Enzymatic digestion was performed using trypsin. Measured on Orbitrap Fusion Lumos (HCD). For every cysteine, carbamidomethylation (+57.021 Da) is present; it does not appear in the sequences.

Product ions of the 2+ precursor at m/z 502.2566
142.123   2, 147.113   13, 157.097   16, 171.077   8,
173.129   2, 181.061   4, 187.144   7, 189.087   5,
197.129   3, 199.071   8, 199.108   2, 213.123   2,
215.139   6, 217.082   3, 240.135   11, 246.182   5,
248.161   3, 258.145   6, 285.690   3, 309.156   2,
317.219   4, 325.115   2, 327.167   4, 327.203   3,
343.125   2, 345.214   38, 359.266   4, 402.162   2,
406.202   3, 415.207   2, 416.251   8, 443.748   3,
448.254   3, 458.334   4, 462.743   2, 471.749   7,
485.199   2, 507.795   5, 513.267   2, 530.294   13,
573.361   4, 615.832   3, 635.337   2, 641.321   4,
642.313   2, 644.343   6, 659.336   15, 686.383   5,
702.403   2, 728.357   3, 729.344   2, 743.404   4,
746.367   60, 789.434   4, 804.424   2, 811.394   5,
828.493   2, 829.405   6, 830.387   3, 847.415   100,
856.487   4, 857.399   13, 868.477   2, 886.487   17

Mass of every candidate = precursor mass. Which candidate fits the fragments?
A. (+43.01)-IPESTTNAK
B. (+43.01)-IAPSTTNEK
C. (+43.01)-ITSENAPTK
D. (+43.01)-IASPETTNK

Option C.

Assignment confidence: very likely
Peaks accounted for:
ion	m/z
y1	147.113
b1	157.097
internal-TS-H2O	171.077
internal-TS	189.087
internal-SE-H2O	199.071
internal-PT	199.108
internal-SE	217.082
b2-H2O	240.135
y2	248.161
b2	258.145
b3-H2O	327.167
y3-H2O	327.203
y3	345.214
internal-SENA	402.162
y8-H2O(2+)	415.207
y4	416.251
y5-NH3	513.267
y5	530.294
y6-H2O	641.321
y6-NH3	642.313
y6	659.336
y7-H2O	728.357
y7-NH3	729.344
y7	746.367
y8-H2O	829.405
y8-NH3	830.387
y8	847.415
b8	857.399